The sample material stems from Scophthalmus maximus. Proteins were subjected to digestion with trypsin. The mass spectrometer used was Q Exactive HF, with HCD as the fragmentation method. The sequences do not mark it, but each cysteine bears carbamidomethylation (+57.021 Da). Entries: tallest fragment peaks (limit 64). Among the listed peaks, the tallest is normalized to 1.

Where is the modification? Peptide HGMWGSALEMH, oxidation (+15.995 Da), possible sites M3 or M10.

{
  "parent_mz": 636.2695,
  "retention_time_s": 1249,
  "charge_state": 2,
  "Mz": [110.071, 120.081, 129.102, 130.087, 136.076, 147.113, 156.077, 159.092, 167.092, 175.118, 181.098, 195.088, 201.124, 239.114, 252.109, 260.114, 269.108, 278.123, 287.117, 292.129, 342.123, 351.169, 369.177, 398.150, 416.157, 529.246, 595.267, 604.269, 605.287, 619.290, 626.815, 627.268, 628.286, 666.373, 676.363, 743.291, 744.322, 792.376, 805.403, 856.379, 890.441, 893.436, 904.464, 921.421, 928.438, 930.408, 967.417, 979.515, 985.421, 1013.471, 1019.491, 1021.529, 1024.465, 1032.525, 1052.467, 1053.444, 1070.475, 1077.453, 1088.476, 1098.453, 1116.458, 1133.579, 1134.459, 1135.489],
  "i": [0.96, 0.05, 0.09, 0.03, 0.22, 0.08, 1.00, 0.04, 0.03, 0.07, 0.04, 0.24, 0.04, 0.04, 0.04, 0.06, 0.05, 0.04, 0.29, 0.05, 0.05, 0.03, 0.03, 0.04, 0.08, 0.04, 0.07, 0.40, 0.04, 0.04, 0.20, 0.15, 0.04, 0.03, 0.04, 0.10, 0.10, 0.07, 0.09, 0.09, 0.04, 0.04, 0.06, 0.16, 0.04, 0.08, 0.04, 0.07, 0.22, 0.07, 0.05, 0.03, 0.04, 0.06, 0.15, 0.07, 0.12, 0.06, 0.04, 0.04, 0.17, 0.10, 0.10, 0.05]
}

The modification lies on M3, hence HGM(ox)WGSALEMH. The site that agrees with y2 at 287.117, b7 at 743.291 and b9 at 985.421 is M3 and not M10.

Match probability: 99%
Peaks accounted for: 156.077 [y1 +H]; 287.117 [y2 +M]; 416.157 [y3 +E]; 529.246 [y4 +L]; 930.408 [y8]; 1077.453 [y9 +M(ox)]; 1134.459 [y10 +G]; 195.088 [b2 +HG]; 342.123 [b3 +M(ox)]; 743.291 [b7]; 856.379 [b8 +L]; 985.421 [b9 +E]; 1116.458 [b10 +M]; 269.108 [y2-H2O]; 398.150 [y3-H2O]; 1070.475 [y10-CH4SO]; 278.123 [b3-CH4SO]; 792.376 [b8-CH4SO]; 921.421 [b9-CH4SO]; 967.417 [b9-H2O]; 1052.467 [b10-CH4SO]; 1098.453 [b10-H2O]; 167.092 [a2]; 604.269 [prec-CH4SO++]; 627.268 [prec-H2O++]; 110.071 [H immonium]; 159.092 [W immonium]